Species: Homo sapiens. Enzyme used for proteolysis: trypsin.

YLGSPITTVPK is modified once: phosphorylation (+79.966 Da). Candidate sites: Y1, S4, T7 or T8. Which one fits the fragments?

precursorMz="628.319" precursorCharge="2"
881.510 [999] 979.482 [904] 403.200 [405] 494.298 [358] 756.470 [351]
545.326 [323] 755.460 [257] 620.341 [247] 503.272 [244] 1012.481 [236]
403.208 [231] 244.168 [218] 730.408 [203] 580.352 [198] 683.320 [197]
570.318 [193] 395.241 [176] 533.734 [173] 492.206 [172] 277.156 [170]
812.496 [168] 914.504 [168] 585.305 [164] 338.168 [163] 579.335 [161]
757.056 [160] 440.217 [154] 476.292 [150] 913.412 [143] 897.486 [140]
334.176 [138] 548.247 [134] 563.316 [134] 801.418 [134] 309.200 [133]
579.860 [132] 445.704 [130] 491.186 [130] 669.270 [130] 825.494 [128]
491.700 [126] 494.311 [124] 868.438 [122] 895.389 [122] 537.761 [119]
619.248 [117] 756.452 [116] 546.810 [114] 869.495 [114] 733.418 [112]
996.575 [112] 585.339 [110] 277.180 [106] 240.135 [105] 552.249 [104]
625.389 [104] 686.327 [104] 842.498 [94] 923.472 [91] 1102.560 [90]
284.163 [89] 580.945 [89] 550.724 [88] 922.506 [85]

On the basis of b2 at 277.156, b3 at 334.176 and y9 at 979.482, the site that fits is S4, not Y1. y5 at 545.326 and y7 at 755.460 will fit S4 but will not fit T7. The modification must be on S4, not on T8, to fit y5 at 545.326 and y7 at 755.460. The peptide is YLGS[+79.9663]PITTVPK; the site is S4.

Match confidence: 0.99
Ion assignments: 244.168 y2 | 277.156 b2 | 334.176 b3 | 403.200 b4-H3PO4 | 545.326 y5 | 579.335 prec-H3PO4²⁺ | 755.460 y7 | 881.510 y9-H3PO4 | 895.389 b8-H2O | 913.412 b8 | 914.504 b9-H3PO4 | 979.482 y9 | 1012.481 b9